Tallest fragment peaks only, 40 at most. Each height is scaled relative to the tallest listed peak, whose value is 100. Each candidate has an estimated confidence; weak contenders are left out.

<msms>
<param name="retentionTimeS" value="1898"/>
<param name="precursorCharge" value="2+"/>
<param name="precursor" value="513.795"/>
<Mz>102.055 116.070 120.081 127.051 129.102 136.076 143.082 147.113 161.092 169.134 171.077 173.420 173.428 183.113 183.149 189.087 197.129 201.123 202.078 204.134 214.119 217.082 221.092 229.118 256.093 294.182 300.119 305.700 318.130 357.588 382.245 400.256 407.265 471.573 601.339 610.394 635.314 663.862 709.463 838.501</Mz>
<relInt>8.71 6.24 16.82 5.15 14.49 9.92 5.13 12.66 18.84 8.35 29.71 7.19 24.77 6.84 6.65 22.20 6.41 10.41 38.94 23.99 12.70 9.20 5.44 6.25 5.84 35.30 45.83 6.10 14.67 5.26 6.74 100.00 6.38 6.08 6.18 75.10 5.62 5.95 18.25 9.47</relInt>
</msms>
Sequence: TSEVPLPVGK
Estimated probability: 0.99
PTMs: none | Formula: C46H79N11O15 | Calculated mass: 1025.5757 Da | Intensity explained: 68% | Cleavages seen: 6 of 9 | Precursor neutral mass: 1025.575 Da | Residues the ladder does not order: T1-S2, P5-L6, P7-V8
Peak annotations: {"imm(E)": 102.055, "y1-H2O": 129.102, "y1": 147.113, "a2": 161.092, "int. VP-CO": 169.134, "b2-H2O": 171.077, "b2": 189.087, "int. VP": 197.129, "int. EV-CO": 201.123, "y2": 204.134, "int. SE": 217.082, "int. EV": 229.118, "b3-H2O": 300.119, "y6 2+": 305.700, "b3": 318.130, "y4-H2O": 382.245, "y4": 400.256, "int. VPLP": 407.265, "y6": 610.394, "y7": 709.463, "y8": 838.501}

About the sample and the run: The digest was prepared with trypsin. Tandem mass spectra were obtained on Orbitrap Fusion by means of HCD fragmentation.